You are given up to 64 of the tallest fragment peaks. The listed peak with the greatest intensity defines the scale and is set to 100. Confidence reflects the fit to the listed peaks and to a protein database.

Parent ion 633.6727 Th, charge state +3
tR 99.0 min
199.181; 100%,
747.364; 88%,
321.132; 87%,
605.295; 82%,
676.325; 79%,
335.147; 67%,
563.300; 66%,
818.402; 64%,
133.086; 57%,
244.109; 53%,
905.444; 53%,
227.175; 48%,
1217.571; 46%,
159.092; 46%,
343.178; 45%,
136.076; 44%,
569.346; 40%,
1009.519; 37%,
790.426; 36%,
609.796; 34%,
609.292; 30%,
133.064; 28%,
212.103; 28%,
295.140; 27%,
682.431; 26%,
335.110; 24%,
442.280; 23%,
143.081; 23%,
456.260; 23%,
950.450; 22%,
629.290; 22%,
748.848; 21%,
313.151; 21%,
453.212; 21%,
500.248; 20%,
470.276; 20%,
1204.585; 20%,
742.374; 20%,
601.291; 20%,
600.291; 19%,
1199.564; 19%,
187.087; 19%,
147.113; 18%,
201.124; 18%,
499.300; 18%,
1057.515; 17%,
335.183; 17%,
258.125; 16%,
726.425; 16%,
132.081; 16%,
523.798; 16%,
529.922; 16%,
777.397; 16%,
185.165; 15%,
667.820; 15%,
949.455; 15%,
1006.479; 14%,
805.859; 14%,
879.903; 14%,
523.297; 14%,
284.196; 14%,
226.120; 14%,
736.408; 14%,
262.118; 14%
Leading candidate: ILGWVLPNTSAAASQQDK 99%
Modified residues: none | Precursor error: +3.4 ppm | Cleavages seen: 11 of 17 | Species: Saccharomyces cerevisiae
Fragment annotation: 143.08: internal-AA, 147.11: y1, 159.09: immonium W, 187.09: y3-NH3++, 199.18: a2, 212.10: internal-PN, 227.18: b2, 244.11: internal-GW, 284.20: b3, 295.14: internal-PNT-H2O, 313.15: internal-PNT, 343.18: internal-GWV, 442.28: a4, 456.26: internal-LGWV, 470.28: b4, 500.25: y4-H2O, 569.35: b5, 600.29: y12-H2O++, 605.30: y5, 609.29: y12++, 609.80: y12++ M+1, 676.33: y6, 682.43: b6, 747.36: y7, 818.40: y8, 1006.48: y10, 1199.56: y12-H2O, 1217.57: y12

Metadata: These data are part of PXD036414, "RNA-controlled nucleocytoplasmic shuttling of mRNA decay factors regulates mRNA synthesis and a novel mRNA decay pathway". Organism of origin: Saccharomyces cerevisiae. Sample conditions: treatment: anti-FLAG pull-down (bait Xrn1-FLAG); extract: SDS-PAGE in-gel tryptic digest. Cleavage enzyme: trypsin. Mass spectrometer Q Exactive, fragmentation HCD.